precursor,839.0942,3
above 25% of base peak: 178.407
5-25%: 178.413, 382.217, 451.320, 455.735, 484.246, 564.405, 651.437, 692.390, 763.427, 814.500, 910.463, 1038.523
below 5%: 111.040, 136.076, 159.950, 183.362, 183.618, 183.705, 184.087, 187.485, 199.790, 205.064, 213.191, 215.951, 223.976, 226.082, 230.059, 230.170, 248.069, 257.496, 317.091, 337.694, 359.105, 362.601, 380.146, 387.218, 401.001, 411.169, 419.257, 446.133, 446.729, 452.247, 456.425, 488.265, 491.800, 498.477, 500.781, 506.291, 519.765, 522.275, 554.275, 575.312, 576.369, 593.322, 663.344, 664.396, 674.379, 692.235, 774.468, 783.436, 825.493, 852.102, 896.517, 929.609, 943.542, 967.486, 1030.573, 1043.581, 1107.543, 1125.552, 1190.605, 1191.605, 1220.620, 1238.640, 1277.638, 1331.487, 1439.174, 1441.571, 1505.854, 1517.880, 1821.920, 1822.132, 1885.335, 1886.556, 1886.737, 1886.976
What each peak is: 451.320 = y1 +K(+304.21), 564.405 = y2 +L, 651.437 = y3 +S, 814.500 = y4 +Y, 943.542 = y5 +E, 1030.573 = y6 +S, 1190.605 = y7 +C(+57.02), 1277.638 = y8 +S, 419.257 = b1 +(+304.21)-N, 506.291 = b2 +S, 593.322 = b3 +S, 692.390 = b4 +V, 763.427 = b5 +A, 910.463 = b6 +M(+15.99), 967.486 = b7 +G, 1038.523 = b8 +A, 1125.552 = b9 +S, 1238.640 = b10 +L, 575.312 = b3-H2O, 674.379 = b4-H2O, 1107.543 = b9-H2O, 1220.620 = b10-H2O, 664.396 = a4, 380.146 = int(SEY), 136.076 = imm(Y), 1191.605 = y7 M+1
Candidates:
#1 (+304.21)-NSSVAM(+15.99)GASLSC(+57.02)SEYSLK(+304.21) | firm, 99%
Monoisotopic mass: 2514.2591 Da
Error: +0.7 ppm
Explained intensity: 37%
Backbone bonds with an ion: 17 of 17
Protein match: Copper homeostasis protein cutC homolog (CUTC, Q9NTM9)
Measured neutral mass: 2514.261 Da
Residues whose order the peaks leave open: none

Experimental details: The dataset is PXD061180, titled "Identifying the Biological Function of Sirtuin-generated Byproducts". The sample was obtained from Homo sapiens. The sample: strain: HCT116; material: cell lysate; extract: soluble fraction after 48-58 °C heat gradient; multiplexed treatments: water control, O-acetyl-ADP-ribose, ADP-ribose, nicotinamide, NAD, AMP (1 mM each). Digestion enzyme: trypsin. MS instrument: Orbitrap Fusion Lumos | fragmentation: HCD.